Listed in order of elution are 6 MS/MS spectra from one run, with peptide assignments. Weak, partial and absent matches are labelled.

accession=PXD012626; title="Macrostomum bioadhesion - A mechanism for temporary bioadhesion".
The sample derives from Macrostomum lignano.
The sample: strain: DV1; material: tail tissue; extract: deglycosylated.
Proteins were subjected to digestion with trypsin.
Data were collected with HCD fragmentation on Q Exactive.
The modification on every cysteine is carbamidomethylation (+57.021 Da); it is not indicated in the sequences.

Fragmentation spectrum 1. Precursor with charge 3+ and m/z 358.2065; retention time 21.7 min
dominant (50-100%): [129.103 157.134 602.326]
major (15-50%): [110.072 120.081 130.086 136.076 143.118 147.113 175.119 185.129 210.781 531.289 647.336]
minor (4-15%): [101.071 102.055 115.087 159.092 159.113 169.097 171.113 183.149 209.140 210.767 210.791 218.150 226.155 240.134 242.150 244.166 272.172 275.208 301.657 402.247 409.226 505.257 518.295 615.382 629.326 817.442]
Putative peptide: ALAGLENEKK
Certainty: 95%
Chemical formula: C46H81N13O16
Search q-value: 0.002
What each peak is: y1 = 147.113, y2 = 275.208, y4 = 518.295, y5 = 647.336, y7 = 817.442, y7++ = 409.226, b2 = 185.129, y1-H2O = 129.103, y1-NH3 = 130.086, y5-H2O = 629.326, a2 = 157.134, LAG internal = 242.150, imm E = 102.055

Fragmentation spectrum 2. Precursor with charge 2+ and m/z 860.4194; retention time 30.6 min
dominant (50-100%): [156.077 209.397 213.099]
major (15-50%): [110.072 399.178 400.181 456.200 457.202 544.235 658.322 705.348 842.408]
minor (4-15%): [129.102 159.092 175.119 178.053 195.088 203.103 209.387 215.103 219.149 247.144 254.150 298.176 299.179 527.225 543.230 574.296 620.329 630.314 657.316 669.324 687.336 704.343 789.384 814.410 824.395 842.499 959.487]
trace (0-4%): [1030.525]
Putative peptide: VFAENEAGLSQPSGASR
Certainty: 90%
Chemical formula: C72H114N22O27
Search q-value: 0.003
What each peak is: y1 = 175.119, y6 = 574.296, y8 = 789.384, y10 = 959.487, y11 = 1030.525, b2 = 247.144, b5-NH3 = 544.235, a2 = 219.149

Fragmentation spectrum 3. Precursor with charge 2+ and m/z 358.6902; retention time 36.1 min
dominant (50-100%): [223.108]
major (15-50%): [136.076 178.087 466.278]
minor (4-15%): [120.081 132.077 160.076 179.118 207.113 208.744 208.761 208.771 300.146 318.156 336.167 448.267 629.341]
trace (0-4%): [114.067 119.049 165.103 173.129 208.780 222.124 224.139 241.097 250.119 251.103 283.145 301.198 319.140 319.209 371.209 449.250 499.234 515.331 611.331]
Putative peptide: unidentified

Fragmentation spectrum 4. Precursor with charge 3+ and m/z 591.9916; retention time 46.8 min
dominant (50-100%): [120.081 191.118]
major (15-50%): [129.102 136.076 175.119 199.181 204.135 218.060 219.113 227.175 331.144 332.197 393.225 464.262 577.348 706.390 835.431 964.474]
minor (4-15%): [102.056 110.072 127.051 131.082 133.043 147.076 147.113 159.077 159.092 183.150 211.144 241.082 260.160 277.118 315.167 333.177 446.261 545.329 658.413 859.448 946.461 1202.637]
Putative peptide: CGILKPGENFLVLEGK
Certainty: 99%
Chemical formula: C80H132N20O23S
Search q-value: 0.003
What each peak is: y1 = 147.113, y2 = 204.135, y3 = 333.177, y4 = 446.261, y5 = 545.329, y6 = 658.413, y11 = 1202.637, b2 = 218.060, b3 = 331.144, y1-H2O = 129.102, y3-H2O = 315.167, a1 = 133.043, imm E = 102.056, imm F = 120.081

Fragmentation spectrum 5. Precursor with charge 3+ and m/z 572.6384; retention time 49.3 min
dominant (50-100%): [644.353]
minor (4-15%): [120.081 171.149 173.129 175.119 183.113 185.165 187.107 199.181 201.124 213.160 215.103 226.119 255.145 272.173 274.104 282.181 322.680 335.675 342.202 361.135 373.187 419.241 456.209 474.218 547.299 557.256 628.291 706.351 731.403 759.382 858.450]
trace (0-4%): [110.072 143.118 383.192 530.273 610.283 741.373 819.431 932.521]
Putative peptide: no confident match

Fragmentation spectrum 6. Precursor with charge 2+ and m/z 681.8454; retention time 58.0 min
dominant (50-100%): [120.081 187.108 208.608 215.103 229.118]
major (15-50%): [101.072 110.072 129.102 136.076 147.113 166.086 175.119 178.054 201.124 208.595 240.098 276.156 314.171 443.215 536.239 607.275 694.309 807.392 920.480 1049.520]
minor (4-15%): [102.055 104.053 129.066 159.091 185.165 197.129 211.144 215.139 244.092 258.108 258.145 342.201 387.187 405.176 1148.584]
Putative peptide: no reliable match